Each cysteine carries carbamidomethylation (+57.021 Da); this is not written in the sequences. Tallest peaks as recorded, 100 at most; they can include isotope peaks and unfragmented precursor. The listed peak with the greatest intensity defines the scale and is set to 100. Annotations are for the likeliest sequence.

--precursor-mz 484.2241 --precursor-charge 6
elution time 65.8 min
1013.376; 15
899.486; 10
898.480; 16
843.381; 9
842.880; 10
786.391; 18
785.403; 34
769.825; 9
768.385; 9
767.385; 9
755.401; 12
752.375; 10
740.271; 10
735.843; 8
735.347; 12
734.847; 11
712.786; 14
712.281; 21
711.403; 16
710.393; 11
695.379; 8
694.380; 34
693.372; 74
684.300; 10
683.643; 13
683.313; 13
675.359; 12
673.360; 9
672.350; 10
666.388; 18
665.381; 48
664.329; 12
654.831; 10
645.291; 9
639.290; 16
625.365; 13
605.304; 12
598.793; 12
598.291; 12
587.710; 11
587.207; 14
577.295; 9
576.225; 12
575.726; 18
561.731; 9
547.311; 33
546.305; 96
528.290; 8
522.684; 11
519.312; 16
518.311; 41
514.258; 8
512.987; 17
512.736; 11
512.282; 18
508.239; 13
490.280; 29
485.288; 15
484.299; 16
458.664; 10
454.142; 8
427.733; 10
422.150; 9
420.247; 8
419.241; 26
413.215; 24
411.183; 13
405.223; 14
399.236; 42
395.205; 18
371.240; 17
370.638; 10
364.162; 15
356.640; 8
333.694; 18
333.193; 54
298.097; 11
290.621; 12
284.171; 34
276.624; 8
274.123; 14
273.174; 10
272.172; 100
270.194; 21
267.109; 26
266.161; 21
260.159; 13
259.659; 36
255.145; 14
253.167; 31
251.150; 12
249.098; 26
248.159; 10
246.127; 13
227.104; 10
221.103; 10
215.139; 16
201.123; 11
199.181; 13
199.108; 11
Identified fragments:
- b4, 546.305
- b5, 693.372
- a5, 665.381
- b3, 399.236
- a4, 518.311
- y2, 284.171
- y6, 785.403
- b5 13C, 694.380
- b4 13C, 547.311
- b2-NH3, 253.167
- y3, 413.215
- y2-H2O, 266.161
- b2, 270.194
- y3-H2O, 395.205
- y4, 512.282
- a5 13C, 666.388
- a3, 371.240
- y7, 898.480
- a4 13C, 519.312
- internal-PEH, 364.162
- y5, 625.365
- y16³⁺, 683.313
- internal-ICH, 411.183
- y16³⁺ 13C, 683.643
- y9²⁺, 598.291
- y9²⁺ 13C, 598.793
- y11²⁺ 13C, 735.347
- b5-H2O, 675.359
- y11²⁺, 734.847
- internal-PEHSEC, 740.271
- y13²⁺, 842.880
- y10²⁺, 654.831
- y7 13C, 899.486
- y6-NH3, 768.385
- y6-H2O, 767.385
- y13²⁺ 13C, 843.381
- y11²⁺ 13C2, 735.843
- b4-H2O, 528.290
- b5 13C2, 695.379
Suggested sequence: LREFFCPEHSECICHICLVEHK
Confidence in the match: confident
Chemical formula: C125H190N36O36S4; Neutral mass: 2899.301 Da; Order not shown by the fragments: L1-R2, P7-H9, S10-E11, C14-H15, H21-K22

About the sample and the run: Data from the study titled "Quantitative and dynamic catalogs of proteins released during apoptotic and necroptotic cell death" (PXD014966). Derived from Homo sapiens. The sample: time: 7 h; method: label-free. Protein digestion was performed with trypsin. Tandem mass spectra were obtained by HCD.